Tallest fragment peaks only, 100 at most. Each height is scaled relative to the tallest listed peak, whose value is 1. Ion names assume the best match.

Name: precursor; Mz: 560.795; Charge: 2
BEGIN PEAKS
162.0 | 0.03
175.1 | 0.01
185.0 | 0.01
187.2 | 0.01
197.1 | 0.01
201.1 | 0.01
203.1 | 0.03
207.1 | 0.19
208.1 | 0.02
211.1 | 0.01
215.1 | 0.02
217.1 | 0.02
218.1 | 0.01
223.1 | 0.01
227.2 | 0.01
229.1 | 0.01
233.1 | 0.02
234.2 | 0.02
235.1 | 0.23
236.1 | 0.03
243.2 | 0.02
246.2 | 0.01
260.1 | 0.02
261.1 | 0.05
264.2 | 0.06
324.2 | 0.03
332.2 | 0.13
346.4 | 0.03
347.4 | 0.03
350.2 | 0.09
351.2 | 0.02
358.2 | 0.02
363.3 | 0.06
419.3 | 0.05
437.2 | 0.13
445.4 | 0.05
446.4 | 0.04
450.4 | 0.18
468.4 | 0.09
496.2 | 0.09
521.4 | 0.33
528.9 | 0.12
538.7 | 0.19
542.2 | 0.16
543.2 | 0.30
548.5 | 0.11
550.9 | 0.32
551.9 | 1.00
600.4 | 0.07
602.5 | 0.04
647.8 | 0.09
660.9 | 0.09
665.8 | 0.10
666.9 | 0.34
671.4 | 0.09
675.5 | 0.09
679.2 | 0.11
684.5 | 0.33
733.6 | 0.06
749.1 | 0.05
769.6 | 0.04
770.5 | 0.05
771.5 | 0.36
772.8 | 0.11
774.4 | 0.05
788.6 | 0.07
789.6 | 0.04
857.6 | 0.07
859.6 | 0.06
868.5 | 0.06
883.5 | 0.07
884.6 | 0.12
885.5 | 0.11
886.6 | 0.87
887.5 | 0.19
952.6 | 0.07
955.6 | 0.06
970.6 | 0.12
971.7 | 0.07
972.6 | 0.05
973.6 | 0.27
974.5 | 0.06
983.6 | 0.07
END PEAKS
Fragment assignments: 207.1 = a2; 235.1 = b2; 264.2 = y2; 332.2 = b3-18; 346.4 = y3-17; 350.2 = b3; 351.2 = b3 iso1; 363.3 = y3; 419.3 = b4-18; 437.2 = b4; 450.4 = y4; 521.4 = y5; 551.9 = precursor-18^2; 600.4 = b5; 671.4 = b6; 684.5 = y6; 771.5 = y7; 857.6 = b8; 868.5 = y8-18; 886.6 = y8; 887.5 = y8 iso1; 952.6 = b9-18; 955.6 = y9-18; 970.6 = b9; 971.7 = b9 iso1; 973.6 = y9; 974.5 = y9 iso1
Peptide call: FSDSYASVIK[Label:2H(4)]
Probability correct: 99%
Next best: none
Matched intensity: 58%; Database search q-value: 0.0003; From protein: CTP synthase 1 (CTPS1, P17812); Residues: 310-319; Measured neutral mass: 1119.575 Da; Residues the ladder does not order: none

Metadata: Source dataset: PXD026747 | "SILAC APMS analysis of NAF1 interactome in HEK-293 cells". The sample material stems from Homo sapiens. Experimental condition: strain: Flp-In T-REx 293; material: cells; time: 3 h induction. Digestion: trypsin. Note that the instrument was LTQ Orbitrap Elite. Low-resolution MS/MS; allow 0.5 m/z on fragment masses.